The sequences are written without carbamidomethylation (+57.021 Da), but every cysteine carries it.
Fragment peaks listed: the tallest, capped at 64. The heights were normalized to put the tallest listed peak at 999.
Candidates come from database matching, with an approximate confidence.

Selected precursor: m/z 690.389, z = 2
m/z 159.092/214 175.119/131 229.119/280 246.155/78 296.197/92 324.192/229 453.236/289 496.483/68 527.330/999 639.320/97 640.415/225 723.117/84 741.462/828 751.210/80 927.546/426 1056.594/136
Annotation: 175.119 -> y1; 246.155 -> y2; 527.330 -> y5; 640.415 -> y6; 741.462 -> y7; 927.546 -> y8; 1056.594 -> y9; 324.192 -> b3; 453.236 -> b4; 639.320 -> b5; 296.197 -> a3; 229.119 -> internal VE; 159.092 -> imm W
Candidate: (pyro)-QLVEWTLPALAR
Estimated probability: 0.99
Elemental formula: C65H102N16O17
Theoretical neutral mass: 1378.7609 Da
Share of listed intensity explained: 95%
Protein match: glucan endo-1,3-beta-D-glucosidase (LOC104218537, A0A1U7VY96)
Order not shown by the fragments: Q1-V3, P8-L10

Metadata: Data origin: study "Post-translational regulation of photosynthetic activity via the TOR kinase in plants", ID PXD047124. The biological material was derived from Nicotiana benthamiana. The study asks how TOR kinase regulates the chloroplast ppGpp synthase RSH3. Proteomic runs in Nicotiana benthamiana leaves test proximity labelling of proteins by TurboID-LST8 against a TurboID-YFP control (with or without co-expressed RSH3-GFP, 30 min or 2 h biotin). They also map phosphosites on immunoprecipitated RSH3 N-terminal region-GFP after TOR inhibition with AZD-8055 or a mock control. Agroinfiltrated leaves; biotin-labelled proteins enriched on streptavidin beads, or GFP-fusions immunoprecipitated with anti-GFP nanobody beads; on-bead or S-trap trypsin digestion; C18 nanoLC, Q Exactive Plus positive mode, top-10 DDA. Peptides were produced with trypsin as the protease. Method used for fragmentation: HCD.